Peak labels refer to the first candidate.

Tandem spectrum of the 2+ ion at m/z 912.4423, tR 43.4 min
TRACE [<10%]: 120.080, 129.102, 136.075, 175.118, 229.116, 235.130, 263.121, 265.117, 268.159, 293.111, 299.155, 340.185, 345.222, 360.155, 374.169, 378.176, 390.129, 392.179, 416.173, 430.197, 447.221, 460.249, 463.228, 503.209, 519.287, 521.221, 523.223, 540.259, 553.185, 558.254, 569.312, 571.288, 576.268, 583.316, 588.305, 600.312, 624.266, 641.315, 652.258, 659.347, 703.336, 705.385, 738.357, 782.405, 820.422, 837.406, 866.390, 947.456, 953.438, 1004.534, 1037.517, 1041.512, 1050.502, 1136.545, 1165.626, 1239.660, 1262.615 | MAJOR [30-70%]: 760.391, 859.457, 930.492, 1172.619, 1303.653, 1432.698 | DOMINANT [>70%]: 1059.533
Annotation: 136.075 [imm Y], 175.118 [y1], 229.116 [VE internal], 265.117 [a2], 293.111 [b2], 345.222 [y3], 360.155 [VEM internal], 374.169 [b3-H2O], 392.179 [b3], 416.173 [TAQD internal], 460.249 [y4], 503.209 [b4-H2O], 521.221 [b4], 588.305 [y5], 624.266 [a5], 652.258 [b5], 659.347 [y6], 760.391 [y7], 859.457 [y8], 930.492 [y9], 1059.533 [y10], 1172.619 [y11], 1303.653 [y12], 1432.698 [y13]
Rank 1: EYVEMIEAVTAQDVAR, 0.99
Mods: none
Theoretical neutral mass: 1822.8771 Da
Error: -3.9 ppm
Bond coverage: 13 of 15
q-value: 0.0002
Protein: Mitochondrial-processing peptidase subunit alpha (PPAR00522_LOCUS2556, A0A7S0UQ24)
Measured neutral mass: 1822.870 Da
Order taken from the database: E1-Y2, V14-A15

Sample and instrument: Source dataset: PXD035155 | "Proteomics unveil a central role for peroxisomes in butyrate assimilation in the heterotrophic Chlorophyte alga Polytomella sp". Sample from Polytomella sp. SAG 198.80. The study asks which metabolic pathways let the non-photosynthetic green alga Polytomella sp. assimilate butyrate, a volatile fatty acid found in dark fermentation effluents. Cells were grown on acetate or butyrate at 1 gC/L, sampled in exponential phase and compared by label-free quantitative proteomics, with three biological replicates per carbon source. Experimental condition: strain: SAG 198.80; material: cells; medium: HAP medium with acetate (1 gC/L); time: exponential growth phase. enzyme=trypsin. The instrument in this experiment was Q Exactive HF.